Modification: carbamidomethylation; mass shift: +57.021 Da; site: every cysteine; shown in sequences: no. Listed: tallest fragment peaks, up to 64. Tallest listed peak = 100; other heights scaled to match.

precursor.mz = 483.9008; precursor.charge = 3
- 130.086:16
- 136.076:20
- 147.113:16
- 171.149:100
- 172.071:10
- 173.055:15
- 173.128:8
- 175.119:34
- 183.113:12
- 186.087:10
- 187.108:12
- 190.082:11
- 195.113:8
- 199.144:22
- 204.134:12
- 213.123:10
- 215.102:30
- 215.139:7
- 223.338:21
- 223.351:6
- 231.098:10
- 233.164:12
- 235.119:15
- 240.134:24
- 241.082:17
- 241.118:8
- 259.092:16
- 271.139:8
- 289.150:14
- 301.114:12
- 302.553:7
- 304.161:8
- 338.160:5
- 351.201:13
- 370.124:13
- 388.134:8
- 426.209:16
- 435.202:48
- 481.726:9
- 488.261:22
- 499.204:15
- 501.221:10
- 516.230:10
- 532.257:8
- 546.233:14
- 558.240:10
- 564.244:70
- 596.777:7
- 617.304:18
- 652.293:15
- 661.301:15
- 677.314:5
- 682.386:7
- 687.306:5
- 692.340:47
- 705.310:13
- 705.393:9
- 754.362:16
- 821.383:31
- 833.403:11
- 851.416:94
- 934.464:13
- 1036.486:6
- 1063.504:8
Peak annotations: 175.119 = y1, 240.134 = b2-H2O, 241.118 = b2-NH3, 304.161 = y2, 338.160 = y5-NH3 2+, 370.124 = internal EEE-H2O, 388.134 = internal EEE, 435.202 = y3, 499.204 = b4-NH3, 501.221 = internal EEEL, 516.230 = b4, 532.257 = y8 2+, 546.233 = y4-H2O, 564.244 = y4, 596.777 = y9 2+, 652.293 = y10-H2O 2+, 661.301 = y10 2+, 692.340 = y5, 821.383 = y6, 934.464 = y7, 1063.504 = y8
Candidate peptides:
1) KEEELEKEMER [firm]
Modifications: none
Formula: C59H100N16O24S
Calculated mass: 1448.6817 Da
Matched intensity: 37%
Organism: Cajanus cajan
Precursor neutral mass: 1448.681 Da
Residues the ladder does not order: none

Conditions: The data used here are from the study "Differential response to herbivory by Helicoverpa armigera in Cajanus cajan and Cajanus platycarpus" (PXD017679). Source organism: Cajanus cajan. Sample conditions: material: leaf. Protein cleavage by trypsin. Measurements were performed with Q Exactive HF as the instrument.